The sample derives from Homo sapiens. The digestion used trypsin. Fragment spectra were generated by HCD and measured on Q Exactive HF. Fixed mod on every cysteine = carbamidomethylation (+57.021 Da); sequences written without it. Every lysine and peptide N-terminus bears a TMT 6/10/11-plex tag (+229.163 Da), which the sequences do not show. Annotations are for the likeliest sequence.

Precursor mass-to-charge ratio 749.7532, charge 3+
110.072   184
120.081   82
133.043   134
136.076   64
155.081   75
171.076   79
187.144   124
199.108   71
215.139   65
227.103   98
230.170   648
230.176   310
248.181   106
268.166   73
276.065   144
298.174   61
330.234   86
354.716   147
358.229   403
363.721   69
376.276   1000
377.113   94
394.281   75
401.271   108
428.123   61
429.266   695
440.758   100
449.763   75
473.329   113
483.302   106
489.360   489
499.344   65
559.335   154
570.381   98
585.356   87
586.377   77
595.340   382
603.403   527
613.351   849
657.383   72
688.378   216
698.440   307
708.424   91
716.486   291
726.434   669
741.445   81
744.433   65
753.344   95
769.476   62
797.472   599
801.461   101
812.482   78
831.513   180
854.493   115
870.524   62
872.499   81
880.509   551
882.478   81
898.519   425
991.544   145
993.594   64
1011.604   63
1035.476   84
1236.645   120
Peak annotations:
y1: 376.28
y2: 489.36
y3: 603.40
y4: 716.49
y5: 831.51
y6: 991.54
y9: 1236.65
b1: 358.23
b2: 429.27
b4: 613.35
b5: 726.43
b6: 797.47
b7: 898.52
b8: 1011.60
y3-NH3: 586.38
b4-H2O: 595.34
b5-H2O: 708.42
b7-H2O: 880.51
b8-H2O: 993.59
a1: 330.23
a2: 401.27
a4: 585.36
a5: 698.44
a6: 769.48
a7: 870.52
internal TI-CO: 187.14
internal TI: 215.14
internal CD: 276.07
internal PSI: 298.17
internal TCD: 377.11
Imm-C(cam): 133.04
cleaved tag: 230.17
ID: QAPSIATIGSTCDLNLK
Reliability: very strong, 99%
Molecular formula: C91[13C]8H169N23[15N]2O31S
Calculated monoisotopic mass: 2246.2346 Da
Precursor mass error: +1.4 ppm
Intensity explained: 75%
Bonds covered: 13 of 16
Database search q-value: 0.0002
Source protein: Filamin-C (FLNC, Q14315)
Taxon: Homo sapiens